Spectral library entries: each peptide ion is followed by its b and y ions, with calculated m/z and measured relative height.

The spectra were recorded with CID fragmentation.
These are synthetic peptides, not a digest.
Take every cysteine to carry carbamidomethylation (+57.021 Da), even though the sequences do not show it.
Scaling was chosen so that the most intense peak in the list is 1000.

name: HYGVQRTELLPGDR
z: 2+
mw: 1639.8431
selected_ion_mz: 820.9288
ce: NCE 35
mz: [290.146,301.130,347.167,358.151,400.219,444.220,457.219,486.238,528.793,542.780,557.304,585.278,592.823,599.322,642.357,647.849,670.388,676.359,733.873,741.379,752.399,799.431,842.427,900.479,971.469,1056.580,1084.553,1184.638,1197.637,1283.707,1294.690,1340.728,1351.712,1466.739]
intensity: [10,121,8,14,3,340,45,13,16,42,98,52,14,52,21,14,518,4,68,92,146,172,24,170,385,21,117,11,602,2,9,7,20,1000]
ion: ["y2","b2","y3","b3","y7++","y4","b4","b8++","y9++","b9++","y5","b5","y10++","b10++","y11++","b11++","y6","b12++","b13++","b6","y13++","y7","b7","y8","b8","y9","b9","y10","b10","y11","b11","y12","b12","b13"]

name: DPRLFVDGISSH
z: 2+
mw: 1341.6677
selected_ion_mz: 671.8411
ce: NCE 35
mz: [213.087,243.109,308.140,330.141,357.674,364.708,369.188,422.222,431.209,443.225,450.732,482.272,487.751,500.246,507.274,594.306,614.328,615.273,629.341,714.342,728.409,843.436,861.410,900.457,974.494,1013.541,1100.573,1130.595,1187.605,1227.648]
intensity: [1,4,1,16,1,1,2,1,1,3,1,4,4,57,3,6,620,1000,12,6,61,19,5,5,6,8,4,1,13,1]
ion: ["b2","y2","y6++","y3","y7++","b6++","b3","b7++","y8++","y4","b8++","b4","y9++","y5","b9++","b11++","y11++","y6","b5","y7","b6","b7","y8","b8","y9","b9","b10","y10","b11","y11"]

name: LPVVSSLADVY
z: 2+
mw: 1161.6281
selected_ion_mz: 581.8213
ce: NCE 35
mz: [182.081,281.150,310.213,396.177,409.281,467.214,496.313,667.330,696.429,754.362,767.466,853.430,882.493,952.499,981.562,1049.551]
intensity: [314,48,23,27,93,96,64,33,91,40,111,20,174,7,1000,5]
ion: ["y1","y2","b3","y3","b4","y4","b5","y6","b7","y7","b8","y8","b9","y9","b10","y10"]

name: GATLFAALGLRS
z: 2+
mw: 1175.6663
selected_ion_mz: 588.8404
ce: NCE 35
mz: [230.114,262.151,343.198,344.211,375.235,432.257,474.287,490.266,524.811,536.319,545.341,560.330,561.303,616.378,632.340,687.415,745.424,802.446,834.483,915.530,947.567,1048.615,1071.631]
intensity: [5,31,12,3,28,120,2,19,3,1000,35,43,43,22,24,30,92,25,28,49,3,1,2]
ion: ["b3","y2","b4","y7++","y3","y4","y9++","b5","y10++","b11++","y5","y11++","b6","y6","b7","y7","b8","b9","y8","b10","y9","y10","b11"]

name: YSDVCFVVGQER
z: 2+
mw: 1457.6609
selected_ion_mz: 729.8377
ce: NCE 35
mz: [251.103,304.162,366.130,432.220,465.198,489.242,497.742,547.277,588.310,604.790,625.229,648.306,687.378,772.297,834.447,871.365,970.434,994.477,1027.455,1093.546,1155.514,1208.573,1284.557,1295.605]
intensity: [24,74,138,112,115,1000,18,12,611,47,138,26,320,124,414,307,470,788,90,91,94,100,53,13]
ion: ["b2","y2","b3","y3","b4","y4","y8++","y9++","y5","y10++","b5","y11++","y6","b6","y7","b7","b8","y8","b9","y9","b10","y10","b11","y11"]

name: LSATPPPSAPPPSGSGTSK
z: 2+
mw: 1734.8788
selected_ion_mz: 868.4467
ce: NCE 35
mz: [272.160,335.193,373.208,392.214,409.206,457.733,470.261,479.246,493.251,536.267,567.314,585.293,623.299,633.820,664.366,682.346,720.352,732.870,751.398,768.389,811.905,817.405,822.436,914.458,919.488,985.495,1016.541,1072.527,1113.594,1169.580,1200.626,1257.647,1266.632,1344.679,1363.685,1401.701,1464.733,1502.749,1535.770,1589.781]
intensity: [1,2,13,2,1,6,5,2,1,4,4,34,1,73,5,1000,8,49,10,7,1,19,120,313,7,32,2,6,1,48,3,2,93,3,141,1,2,2,1,3]
ion: ["b3","y3","b4","y4","y9++","y10++","b5","y5","y11++","y6","b6","y13++","y7","y14++","b7","y15++","y8","y16++","b8","y17++","y18++","y9","b9","y10","b10","y11","b11","y12","b12","y13","b13","b14","y14","b15","y15","b16","y16","b17","y17","b18"]

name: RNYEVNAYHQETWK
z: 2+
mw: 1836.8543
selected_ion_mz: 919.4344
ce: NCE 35
mz: [271.151,333.192,434.215,434.240,496.235,505.738,563.257,563.282,574.268,638.297,638.309,662.326,691.341,702.818,702.831,753.342,776.369,784.362,828.400,841.384,846.382,847.406,991.463,1010.469,1062.500,1147.528,1176.543,1275.587,1275.612,1404.629,1404.654,1505.677,1567.718,1681.760,1691.756]
intensity: [15,92,344,344,28,21,575,575,95,313,313,314,206,570,570,457,219,11,781,16,527,557,236,989,117,1000,175,592,592,473,473,120,46,60,22]
ion: ["b2","y2","b3","y3","y7++","b8++","b4","y4","b9++","b10++","y10++","b5","y5","b11++","y11++","b12++","b6","y12++","y6","y13++","b13++","b7","y7","b8","y8","b9","y9","b10","y10","b11","y11","b12","y12","y13","b13"]

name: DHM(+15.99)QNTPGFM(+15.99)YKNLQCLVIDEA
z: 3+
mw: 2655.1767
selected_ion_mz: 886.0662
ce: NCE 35
mz: [253.093,334.124,372.142,400.129,447.209,449.180,528.187,546.277,596.232,642.230,651.840,659.361,677.763,733.371,741.811,743.278,798.832,819.392,840.331,855.374,897.352,908.934,919.403,947.450,957.460,999.419,1044.420,1055.961,1060.534,1065.006,1105.495,1162.037,1174.577,1191.456,1202.553,1219.551,1284.072,1302.672,1354.519,1465.736,1482.614,1612.771]
intensity: [2,50,10,13,74,8,27,46,11,42,28,70,30,49,93,110,163,129,37,182,18,11,185,33,84,121,38,313,30,41,1000,635,9,22,21,221,9,9,15,5,5,2]
ion: ["b2","y3","b6++","b3","y4","b8++","b4","y5","b10++","b5","y11++","y6","b11++","y12++","b12++","b6","b13++","y7","b7","b14++","b8","y15++","b15++","y8","y16++","b16++","b9","b17++","y9","y18++","b18++","b19++","y10","b10","y20++","b20++","b21++","y11","b11","y12","b12","y13"]

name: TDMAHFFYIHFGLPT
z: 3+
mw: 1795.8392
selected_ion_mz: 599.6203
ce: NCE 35
mz: [217.082,217.118,278.613,330.202,336.179,348.122,352.147,387.224,419.159,425.681,474.253,507.213,534.292,547.787,556.218,563.755,621.321,632.284,671.351,689.851,703.287,705.819,725.369,734.329,784.435,790.871,790.890,839.398,848.403,850.355,947.499,1013.419,1094.567,1126.503,1241.635,1263.562,1467.651]
intensity: [105,105,1,8,1,16,2,5,12,8,3,28,11,4,35,28,2,51,6,7,13,29,17,127,8,1000,1000,44,22,14,5,27,1,23,1,1,1]
ion: ["b2","y2","b5++","y3","y6++","b3","b6++","y4","b4","b7++","y8++","b8++","y5","y9++","b5","b9++","y10++","b10++","y6","y11++","b6","b11++","y12++","b12++","y7","b13++","y13++","b14++","y14++","b7","y8","b8","y9","b9","y10","b10","b12"]

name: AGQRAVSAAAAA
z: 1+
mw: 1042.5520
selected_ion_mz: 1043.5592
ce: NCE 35
mz: [374.203,413.226,461.235,484.263,560.304,583.331,631.341,670.363,741.400,787.442,812.437,883.474,915.501,954.512,972.522]
intensity: [1,151,2,52,8,53,3,46,96,75,123,210,76,478,1000]
ion: ["y5","b4","y6","b5","y7","b6","y8","b7","b8","y9","b9","b10","y10","b11","y11"]